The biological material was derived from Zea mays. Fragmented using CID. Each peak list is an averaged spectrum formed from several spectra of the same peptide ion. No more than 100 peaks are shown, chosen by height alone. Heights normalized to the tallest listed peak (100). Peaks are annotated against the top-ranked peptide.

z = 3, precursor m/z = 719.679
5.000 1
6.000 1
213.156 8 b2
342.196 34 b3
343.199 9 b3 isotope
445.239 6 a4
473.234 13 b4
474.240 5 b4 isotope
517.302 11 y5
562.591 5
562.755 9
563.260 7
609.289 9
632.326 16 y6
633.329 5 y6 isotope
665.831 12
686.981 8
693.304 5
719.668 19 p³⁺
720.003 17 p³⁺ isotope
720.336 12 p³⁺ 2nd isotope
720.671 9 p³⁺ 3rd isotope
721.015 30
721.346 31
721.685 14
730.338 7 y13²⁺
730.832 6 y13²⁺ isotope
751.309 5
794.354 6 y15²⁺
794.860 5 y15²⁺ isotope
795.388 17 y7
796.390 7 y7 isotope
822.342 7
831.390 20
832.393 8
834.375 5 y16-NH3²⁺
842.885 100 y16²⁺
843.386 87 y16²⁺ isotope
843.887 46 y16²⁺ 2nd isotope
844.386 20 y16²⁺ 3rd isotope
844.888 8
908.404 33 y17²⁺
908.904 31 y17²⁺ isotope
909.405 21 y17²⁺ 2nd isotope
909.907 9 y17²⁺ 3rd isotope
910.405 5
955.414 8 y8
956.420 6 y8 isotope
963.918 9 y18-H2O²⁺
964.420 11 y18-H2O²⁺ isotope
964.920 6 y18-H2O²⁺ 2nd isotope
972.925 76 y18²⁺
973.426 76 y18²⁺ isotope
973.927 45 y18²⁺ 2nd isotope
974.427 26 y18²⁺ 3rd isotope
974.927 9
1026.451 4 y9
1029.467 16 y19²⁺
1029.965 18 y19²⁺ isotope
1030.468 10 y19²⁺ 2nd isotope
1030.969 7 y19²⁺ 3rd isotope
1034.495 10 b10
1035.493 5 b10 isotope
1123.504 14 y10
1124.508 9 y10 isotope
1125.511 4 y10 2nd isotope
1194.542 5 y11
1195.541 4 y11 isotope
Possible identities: {"VLEMPGAHQAPAC[+57.0215]YDALSAR": "confident"}
Modified residues: carbamidomethylation on C13
Chemical formula: C92H145N27O29S2
Explained intensity: 83%
Stretches of unproven order: G6-A7, H8-Q9, A16-R20